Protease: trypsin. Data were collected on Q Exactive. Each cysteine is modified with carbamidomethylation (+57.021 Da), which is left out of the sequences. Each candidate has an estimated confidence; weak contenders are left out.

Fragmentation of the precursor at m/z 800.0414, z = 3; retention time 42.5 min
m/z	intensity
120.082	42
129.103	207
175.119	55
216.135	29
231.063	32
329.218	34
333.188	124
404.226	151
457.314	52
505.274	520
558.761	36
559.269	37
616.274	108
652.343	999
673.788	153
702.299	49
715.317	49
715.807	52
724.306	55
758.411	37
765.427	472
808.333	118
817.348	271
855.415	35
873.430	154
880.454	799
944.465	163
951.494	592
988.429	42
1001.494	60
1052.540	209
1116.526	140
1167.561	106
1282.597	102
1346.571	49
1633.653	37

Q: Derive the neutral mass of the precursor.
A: First m/z − 1.00728, then × 3: 2397.102 Da.

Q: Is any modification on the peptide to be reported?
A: No, none.

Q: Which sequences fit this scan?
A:
* KSIKDADDAGDDDTADIFTAASR 99%

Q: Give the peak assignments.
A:
120.082: imm(F)
175.119: y1
216.135: b2
231.063: int(DD)
329.218: b3
333.188: y3
404.226: y4
457.314: b4
505.274: y5
558.761: b11^2+
616.274: b12^2+
652.343: y6
673.788: b13^2+
715.317: b14-H2O^2+
715.807: b14-NH3^2+
724.306: b14^2+
758.411: b7
765.427: y7
808.333: b16-H2O^2+
817.348: b16^2+
855.415: b8-H2O
873.430: b8
880.454: y8
944.465: b9
951.494: y9
1001.494: b10
1052.540: y10
1116.526: b11
1167.561: y11
1282.597: y12
1346.571: b13

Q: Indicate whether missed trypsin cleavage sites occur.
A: Yes; the enzyme missed 2, after K1 and K4.

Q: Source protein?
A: Dps family protein (BruAb1_2123, Q57AB5), residues 126 to 148.

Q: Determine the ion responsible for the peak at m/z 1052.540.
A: m/z 1052.540 is due to y10, that is, the last 10 residues (TADIFTAASR), charge 1+.

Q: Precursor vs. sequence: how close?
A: Theory gives m/z 800.0383; the error is then +3.8 ppm.